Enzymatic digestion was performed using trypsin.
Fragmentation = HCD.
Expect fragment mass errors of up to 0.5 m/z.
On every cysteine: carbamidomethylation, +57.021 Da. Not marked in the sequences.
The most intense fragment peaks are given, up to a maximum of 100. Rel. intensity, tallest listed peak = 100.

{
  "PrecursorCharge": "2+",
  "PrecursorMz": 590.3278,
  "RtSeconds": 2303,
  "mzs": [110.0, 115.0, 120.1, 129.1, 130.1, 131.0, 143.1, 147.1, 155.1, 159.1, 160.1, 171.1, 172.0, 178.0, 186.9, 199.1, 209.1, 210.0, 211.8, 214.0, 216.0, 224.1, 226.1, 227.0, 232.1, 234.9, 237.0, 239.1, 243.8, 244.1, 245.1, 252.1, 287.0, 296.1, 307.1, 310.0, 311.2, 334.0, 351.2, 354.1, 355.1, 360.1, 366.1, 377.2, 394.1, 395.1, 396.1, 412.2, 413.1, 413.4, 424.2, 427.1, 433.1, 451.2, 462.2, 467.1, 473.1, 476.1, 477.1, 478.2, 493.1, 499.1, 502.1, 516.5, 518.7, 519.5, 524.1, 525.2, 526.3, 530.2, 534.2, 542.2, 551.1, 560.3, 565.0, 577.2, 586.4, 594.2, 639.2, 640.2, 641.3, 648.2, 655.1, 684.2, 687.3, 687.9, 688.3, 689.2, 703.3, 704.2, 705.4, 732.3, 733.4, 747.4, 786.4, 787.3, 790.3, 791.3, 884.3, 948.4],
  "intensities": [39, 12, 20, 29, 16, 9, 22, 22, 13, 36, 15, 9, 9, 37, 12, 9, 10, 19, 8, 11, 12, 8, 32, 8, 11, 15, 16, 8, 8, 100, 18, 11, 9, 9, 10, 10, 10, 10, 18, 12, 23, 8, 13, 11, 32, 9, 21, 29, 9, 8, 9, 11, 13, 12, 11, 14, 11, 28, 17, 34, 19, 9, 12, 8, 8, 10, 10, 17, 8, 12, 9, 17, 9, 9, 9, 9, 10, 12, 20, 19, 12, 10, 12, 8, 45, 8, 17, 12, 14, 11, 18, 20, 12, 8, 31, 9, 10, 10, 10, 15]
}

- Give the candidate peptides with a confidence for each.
  [Carbamyl]-VNHVTLTQPK - probable

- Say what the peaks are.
  y1 +K at 147.1 | y2 +P at 244.1 | y5 +LTQ at 586.4 | y6 +T at 687.3 | y7 +V at 786.4 | b1 +[Carbamyl]-V at 143.1 | b3 +NH at 394.1 | b4 +V at 493.1 | b5 +T at 594.2 | y1-H2O at 129.1 | y2-H2O at 226.1 | y3-NH3 at 355.1 | b2-H2O at 239.1 | b3-NH3 at 377.2 | b4-NH3 at 476.1 | b5-NH3 at 577.2 | b7-H2O at 790.3 | a1 at 115.0 | a3 at 366.1 | y3-H2O or b6²⁺ at 354.1 | imm(H) at 110.0 | b3 13C at 395.1 | y7 13C at 787.3